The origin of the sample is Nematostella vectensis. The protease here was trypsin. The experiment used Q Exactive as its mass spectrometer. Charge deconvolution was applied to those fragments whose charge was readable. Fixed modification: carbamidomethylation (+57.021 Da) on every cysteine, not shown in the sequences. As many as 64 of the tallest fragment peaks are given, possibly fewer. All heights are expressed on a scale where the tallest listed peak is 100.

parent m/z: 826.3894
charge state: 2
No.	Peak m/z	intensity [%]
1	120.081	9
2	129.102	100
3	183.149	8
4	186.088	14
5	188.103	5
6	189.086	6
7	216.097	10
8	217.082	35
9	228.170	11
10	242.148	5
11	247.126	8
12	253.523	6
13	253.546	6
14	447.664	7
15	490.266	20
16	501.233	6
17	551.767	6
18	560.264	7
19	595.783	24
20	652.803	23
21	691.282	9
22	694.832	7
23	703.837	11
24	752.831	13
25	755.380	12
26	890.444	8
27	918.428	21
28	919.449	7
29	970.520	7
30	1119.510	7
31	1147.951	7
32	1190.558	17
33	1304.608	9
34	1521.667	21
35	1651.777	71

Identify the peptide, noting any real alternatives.
KVFDQHYSNANTDI - near certain

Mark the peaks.
y2 +DI 247.126
b2 +KV 228.170
b4 +FD 490.266
b6 +QH 755.380
b9 +YSN 1119.510
b9++ 560.264
b10 +A 1190.558
b10++ 595.783
b11 +N 1304.608
b11++ 652.803
p 1651.777
imm. F 120.081

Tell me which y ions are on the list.
y2.